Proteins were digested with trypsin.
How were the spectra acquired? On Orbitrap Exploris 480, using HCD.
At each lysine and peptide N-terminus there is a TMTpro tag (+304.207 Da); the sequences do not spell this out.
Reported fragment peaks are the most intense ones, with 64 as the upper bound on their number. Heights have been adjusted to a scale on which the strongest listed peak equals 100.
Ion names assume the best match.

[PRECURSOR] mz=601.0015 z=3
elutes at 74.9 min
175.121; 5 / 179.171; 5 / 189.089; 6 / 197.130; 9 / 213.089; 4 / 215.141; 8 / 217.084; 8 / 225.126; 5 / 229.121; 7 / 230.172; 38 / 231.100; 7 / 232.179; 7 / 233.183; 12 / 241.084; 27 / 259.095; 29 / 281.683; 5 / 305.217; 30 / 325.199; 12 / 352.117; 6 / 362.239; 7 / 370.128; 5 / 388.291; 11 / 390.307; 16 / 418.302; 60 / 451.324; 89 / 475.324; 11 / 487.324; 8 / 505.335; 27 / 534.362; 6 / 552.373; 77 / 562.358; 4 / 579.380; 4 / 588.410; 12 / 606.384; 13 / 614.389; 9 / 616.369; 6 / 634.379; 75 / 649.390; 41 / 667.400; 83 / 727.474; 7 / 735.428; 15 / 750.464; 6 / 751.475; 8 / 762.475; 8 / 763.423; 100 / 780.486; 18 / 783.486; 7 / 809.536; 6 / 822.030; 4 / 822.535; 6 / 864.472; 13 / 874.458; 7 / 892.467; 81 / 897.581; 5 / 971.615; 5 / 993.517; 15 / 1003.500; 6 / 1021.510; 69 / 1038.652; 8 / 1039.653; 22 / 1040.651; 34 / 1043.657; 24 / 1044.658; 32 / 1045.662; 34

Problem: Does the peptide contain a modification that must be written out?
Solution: No.

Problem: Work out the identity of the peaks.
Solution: y1+ +K 451.324 | y2+ +T 552.373 | y3+ +D 667.400 | y4+ +L 780.486 | b1+ +I 418.302 | b2+ +S 505.335 | b3+ +E 634.379 | b4+ +E 763.423 | b5+ +E 892.467 | b6+ +E 1021.510 | y2-H2O+ 534.362 | y3-H2O+ 649.390 | y3-H2O++ 325.199 | y4-H2O+ 762.475 | b2-H2O+ 487.324 | b3-H2O+ 616.369 | b5-H2O+ 874.458 | b6-H2O+ 1003.500 | a1+ 390.307 | a3+ 606.384 | a4+ 735.428 | a5+ 864.472 | a6+ 993.517 | int(SE-CO) 189.089 | int(SE) 217.084 | int(LD) 229.121 | int(EE-CO) 231.100 | int(EE-H2O) 241.084 | int(EE) 259.095 | intact tag 305.217

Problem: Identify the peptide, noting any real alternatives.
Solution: ISEEEELDTK, 0.99

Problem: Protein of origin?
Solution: Astrocytic phosphoprotein PEA-15 (Pea15, Q62048), residues 89 to 98.

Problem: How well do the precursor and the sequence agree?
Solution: The theoretical m/z is 600.9956, which gives an error of +9.8 ppm.

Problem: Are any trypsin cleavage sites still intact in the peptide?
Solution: No, none.

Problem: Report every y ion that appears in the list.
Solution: y1, y2, y3 and y4.